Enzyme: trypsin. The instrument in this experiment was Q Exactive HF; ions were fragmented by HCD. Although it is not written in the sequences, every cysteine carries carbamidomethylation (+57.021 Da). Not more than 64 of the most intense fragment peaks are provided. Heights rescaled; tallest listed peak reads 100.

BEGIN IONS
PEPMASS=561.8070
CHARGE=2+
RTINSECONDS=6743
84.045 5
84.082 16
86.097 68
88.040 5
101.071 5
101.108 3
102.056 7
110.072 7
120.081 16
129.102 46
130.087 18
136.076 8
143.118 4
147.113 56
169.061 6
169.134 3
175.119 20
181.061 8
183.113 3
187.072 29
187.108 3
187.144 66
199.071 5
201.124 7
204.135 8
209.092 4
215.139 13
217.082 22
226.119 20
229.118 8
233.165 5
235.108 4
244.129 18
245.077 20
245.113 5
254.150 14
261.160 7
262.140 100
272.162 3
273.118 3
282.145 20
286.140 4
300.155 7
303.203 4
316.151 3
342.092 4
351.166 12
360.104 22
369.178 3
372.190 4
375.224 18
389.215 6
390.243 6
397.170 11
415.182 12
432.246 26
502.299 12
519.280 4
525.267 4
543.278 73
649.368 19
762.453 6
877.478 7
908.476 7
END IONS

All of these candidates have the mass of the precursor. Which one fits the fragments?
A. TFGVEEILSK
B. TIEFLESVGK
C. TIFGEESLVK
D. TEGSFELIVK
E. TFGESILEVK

Best fit: B
How many b and y ions match? 1 for A, 6 for B, 3 for C, 1 for D and 2 for E.

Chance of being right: 99%
Marked peaks: E-H2O immonium (84.045) | K-NH3 immonium (84.082) | L/I immonium (86.097) | K immonium (101.108) | E immonium (102.056) | F immonium (120.081) | y1-H2O (129.102) | y1-NH3 (130.087) | y1 (147.113) | y2-NH3 (187.108) | a2 (187.144) | y2 (204.135) | b2 (215.139) | SVG-H2O internal (226.119) | SVG internal (244.129) | y3 (303.203) | ESV internal (316.151) | y5 (519.280) | y8 (908.476)
Probable second peptide in the scan: DEDLFIVDR (2+), giving y1 (175.119) | b2 (245.077) | b3 (360.104) | y3 (389.215) | y4 (502.299) | y5 (649.368) | y6 (762.453) | y7 (877.478)